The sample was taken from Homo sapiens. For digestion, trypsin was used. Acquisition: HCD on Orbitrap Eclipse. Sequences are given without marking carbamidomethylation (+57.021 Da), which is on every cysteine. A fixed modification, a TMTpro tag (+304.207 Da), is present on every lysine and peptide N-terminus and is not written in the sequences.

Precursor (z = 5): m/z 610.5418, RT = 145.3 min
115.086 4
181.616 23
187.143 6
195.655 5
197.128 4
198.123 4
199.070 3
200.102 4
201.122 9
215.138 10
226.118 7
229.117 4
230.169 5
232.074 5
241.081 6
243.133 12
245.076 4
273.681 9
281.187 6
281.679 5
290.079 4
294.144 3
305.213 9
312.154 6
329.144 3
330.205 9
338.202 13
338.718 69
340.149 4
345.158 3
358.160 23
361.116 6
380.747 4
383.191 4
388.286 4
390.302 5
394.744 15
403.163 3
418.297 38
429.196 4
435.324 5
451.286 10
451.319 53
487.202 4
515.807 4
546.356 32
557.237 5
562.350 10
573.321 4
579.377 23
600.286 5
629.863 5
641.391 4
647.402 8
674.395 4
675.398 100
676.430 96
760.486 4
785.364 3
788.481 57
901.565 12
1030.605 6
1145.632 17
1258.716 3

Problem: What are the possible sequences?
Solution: IQEIIEDLEAQVTLECAIPQK
Est. probability: 99%

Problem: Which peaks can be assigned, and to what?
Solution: 187.143 = internal-TL-28, 197.128 = internal-TL-18, 198.123 = internal-PQ-28, 200.102 = internal-AQ, 201.122 = internal-VT, 215.138 = internal-TL, 226.118 = internal-PQ, 229.117 = internal-DL, 232.074 = internal-CA, 243.133 = internal-EI, 245.076 = internal-ED, 281.679 = y2-17(2+), 290.079 = internal-EC, 305.213 = tag ion, 329.144 = internal-EAQ, 330.205 = y3-17(2+), 338.718 = y3(2+), 340.149 = internal-IED-18, 345.158 = internal-CAI, 358.160 = internal-IED, 361.116 = internal-ECA, 390.302 = a1, 403.163 = internal-LEC, 418.297 = b1, 429.196 = internal-DLEA, 451.319 = y1, 487.202 = internal-EDLE, 546.356 = b2, 562.350 = y2-17, 579.377 = y2, 647.402 = a3, 675.398 = b3, 676.430 = y3, 760.486 = a4, 788.481 = b4, 901.565 = b5, 1030.605 = b6, 1145.632 = b7, 1258.716 = b8

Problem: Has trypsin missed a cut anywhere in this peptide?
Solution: Zero missed sites.

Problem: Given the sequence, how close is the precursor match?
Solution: theoretical_mz=610.5415; error=+0.5 ppm.